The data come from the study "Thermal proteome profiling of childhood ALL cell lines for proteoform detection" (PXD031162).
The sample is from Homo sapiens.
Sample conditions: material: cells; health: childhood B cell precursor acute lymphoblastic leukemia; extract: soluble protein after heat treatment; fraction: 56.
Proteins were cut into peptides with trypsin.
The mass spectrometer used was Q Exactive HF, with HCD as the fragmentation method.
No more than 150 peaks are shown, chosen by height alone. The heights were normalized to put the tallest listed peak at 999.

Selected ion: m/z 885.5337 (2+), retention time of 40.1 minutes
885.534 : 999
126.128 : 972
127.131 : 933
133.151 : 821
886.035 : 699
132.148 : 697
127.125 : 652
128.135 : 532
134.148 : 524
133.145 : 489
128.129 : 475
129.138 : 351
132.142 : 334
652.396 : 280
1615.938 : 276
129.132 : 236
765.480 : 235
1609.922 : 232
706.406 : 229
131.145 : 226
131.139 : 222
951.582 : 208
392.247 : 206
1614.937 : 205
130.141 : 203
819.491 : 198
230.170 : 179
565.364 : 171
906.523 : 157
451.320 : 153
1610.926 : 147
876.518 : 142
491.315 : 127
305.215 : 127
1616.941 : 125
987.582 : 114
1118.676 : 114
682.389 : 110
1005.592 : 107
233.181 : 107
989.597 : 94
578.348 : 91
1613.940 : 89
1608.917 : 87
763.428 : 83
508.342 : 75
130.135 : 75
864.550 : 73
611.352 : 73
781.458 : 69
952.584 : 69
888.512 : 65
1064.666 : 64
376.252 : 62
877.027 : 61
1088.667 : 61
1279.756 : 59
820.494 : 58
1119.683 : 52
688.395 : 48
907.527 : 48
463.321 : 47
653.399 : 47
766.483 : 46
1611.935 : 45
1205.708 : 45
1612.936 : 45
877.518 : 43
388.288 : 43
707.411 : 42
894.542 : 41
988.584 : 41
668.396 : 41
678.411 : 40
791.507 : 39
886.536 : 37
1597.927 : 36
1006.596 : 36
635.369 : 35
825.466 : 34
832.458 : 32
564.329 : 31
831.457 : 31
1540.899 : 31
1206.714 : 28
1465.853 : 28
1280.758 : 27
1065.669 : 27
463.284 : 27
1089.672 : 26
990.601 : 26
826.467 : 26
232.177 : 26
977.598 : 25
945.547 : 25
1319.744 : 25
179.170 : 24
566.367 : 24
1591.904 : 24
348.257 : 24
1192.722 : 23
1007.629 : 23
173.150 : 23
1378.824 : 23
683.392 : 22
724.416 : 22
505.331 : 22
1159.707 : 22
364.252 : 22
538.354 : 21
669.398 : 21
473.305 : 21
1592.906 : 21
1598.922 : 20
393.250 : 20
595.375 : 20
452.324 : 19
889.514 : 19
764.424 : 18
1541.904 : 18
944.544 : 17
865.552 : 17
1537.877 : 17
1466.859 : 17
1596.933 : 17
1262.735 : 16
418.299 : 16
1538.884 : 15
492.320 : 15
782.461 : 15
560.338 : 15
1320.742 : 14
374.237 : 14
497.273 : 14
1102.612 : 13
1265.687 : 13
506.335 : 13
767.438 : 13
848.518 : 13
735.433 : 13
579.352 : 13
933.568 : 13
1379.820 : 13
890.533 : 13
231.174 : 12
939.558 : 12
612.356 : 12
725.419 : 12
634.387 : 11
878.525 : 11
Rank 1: (+304.21)-SVSQISVLSGGK(+304.21)
Confidence in the match: 99%
PTMs: a TMTpro tag on the N-terminus and a TMTpro tag on K12
Molecular formula: C65[13C]14H138N16[15N]4O24
Monoisotopic mass: 1769.0544 Da
Precursor mass error: -0.9 ppm
Explained intensity: 79%
Bond coverage: 11 of 11
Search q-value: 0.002
Source protein: Actin-related protein 2/3 complex subunit 1B (ARPC1B, O15143)
Protein positions: 328-339
Species: Homo sapiens
Observed mass: 1769.053 Da
Order not fixed by the main ion series: none
Peak identities: {"451.320": "y1+", "508.342": "y2+", "565.364": "y3+", "652.396": "y4+", "765.480": "y5+", "864.550": "y6+", "951.582": "y7+", "1064.666": "y8+", "1192.722": "y9+", "1279.756": "y10+", "1378.824": "y11+", "392.247": "b1+", "491.315": "b2+", "578.348": "b3+", "706.406": "b4+", "819.491": "b5+", "906.523": "b6+", "1005.592": "b7+", "1118.676": "b8+", "1205.708": "b9+", "1262.735": "b10+", "1319.744": "b11+", "634.387": "y4-H2O+", "635.369": "y4-NH3+", "933.568": "y7-H2O+", "473.305": "b2-H2O+", "560.338": "b3-H2O+", "688.395": "b4-H2O+", "888.512": "b6-H2O+", "987.582": "b7-H2O+", "364.252": "a1+", "463.321": "a2+", "678.411": "a4+", "878.525": "a6+", "977.598": "a7+", "885.534": "p++", "305.215": "tag ion", "126.128": "tag reporter", "127.125": "tag reporter", "127.131": "tag reporter", "128.129": "tag reporter", "128.135": "tag reporter", "129.132": "tag reporter", "129.138": "tag reporter", "130.135": "tag reporter", "130.141": "tag reporter", "131.139": "tag reporter", "131.145": "tag reporter", "132.142": "tag reporter", "132.148": "tag reporter", "133.145": "tag reporter", "133.151": "tag reporter", "134.148": "tag reporter", "393.250": "b1+ iso1", "452.324": "y1+ iso1", "492.320": "b2+ iso1", "566.367": "y3+ iso1", "579.352": "b3+ iso1", "653.399": "y4+ iso1", "707.411": "b4+ iso1", "766.483": "y5+ iso1", "820.494": "b5+ iso1", "865.552": "y6+ iso1", "886.035": "p++ iso1", "886.536": "p++ iso2", "889.514": "b6-H2O+ iso1", "907.527": "b6+ iso1", "952.584": "y7+ iso1", "988.584": "b7-H2O+ iso1", "1006.596": "b7+ iso1", "1065.669": "y8+ iso1", "1119.683": "b8+ iso1", "1206.714": "b9+ iso1", "1280.758": "y10+ iso1", "1320.742": "b11+ iso1", "1379.820": "y11+ iso1"}